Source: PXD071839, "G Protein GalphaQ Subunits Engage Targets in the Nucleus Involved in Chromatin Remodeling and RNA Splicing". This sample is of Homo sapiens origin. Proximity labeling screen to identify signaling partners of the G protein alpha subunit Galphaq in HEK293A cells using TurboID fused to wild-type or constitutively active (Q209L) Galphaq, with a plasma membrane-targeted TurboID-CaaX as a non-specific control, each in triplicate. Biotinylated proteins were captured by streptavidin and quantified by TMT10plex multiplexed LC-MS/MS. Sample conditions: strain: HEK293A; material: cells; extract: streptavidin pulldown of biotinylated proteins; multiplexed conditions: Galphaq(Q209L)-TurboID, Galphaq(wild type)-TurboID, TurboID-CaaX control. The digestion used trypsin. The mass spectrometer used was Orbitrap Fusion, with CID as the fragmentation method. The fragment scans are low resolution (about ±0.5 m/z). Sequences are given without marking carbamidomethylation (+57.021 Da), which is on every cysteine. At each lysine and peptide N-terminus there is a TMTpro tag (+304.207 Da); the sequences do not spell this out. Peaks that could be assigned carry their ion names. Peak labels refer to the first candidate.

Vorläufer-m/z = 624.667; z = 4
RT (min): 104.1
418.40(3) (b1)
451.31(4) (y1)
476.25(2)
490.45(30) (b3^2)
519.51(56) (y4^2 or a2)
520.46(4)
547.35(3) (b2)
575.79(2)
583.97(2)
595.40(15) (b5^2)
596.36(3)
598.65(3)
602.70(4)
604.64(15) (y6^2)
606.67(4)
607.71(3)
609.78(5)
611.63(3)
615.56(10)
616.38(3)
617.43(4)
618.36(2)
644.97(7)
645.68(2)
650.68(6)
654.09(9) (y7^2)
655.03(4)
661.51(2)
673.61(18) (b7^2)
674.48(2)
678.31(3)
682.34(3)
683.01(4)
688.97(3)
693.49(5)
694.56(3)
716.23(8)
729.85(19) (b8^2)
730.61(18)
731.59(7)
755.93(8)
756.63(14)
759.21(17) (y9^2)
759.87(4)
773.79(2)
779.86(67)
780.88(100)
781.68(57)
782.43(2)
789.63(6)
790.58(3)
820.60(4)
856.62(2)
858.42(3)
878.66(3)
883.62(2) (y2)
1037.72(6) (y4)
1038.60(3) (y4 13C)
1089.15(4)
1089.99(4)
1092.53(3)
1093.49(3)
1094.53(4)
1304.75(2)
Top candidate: LEKPIVGIPGKK
Assignment confidence: 0.99
PTMs: only the fixed ones
Chemical formula: C92[13C]28H207N19[15N]8O27
Share of listed intensity explained: 32%
Cleavages seen: 9 of 11
Protein's organism: Homo sapiens
Precursor neutral mass: 2494.639 Da
Order not fixed by the main ion series: P4-I5, P9-G10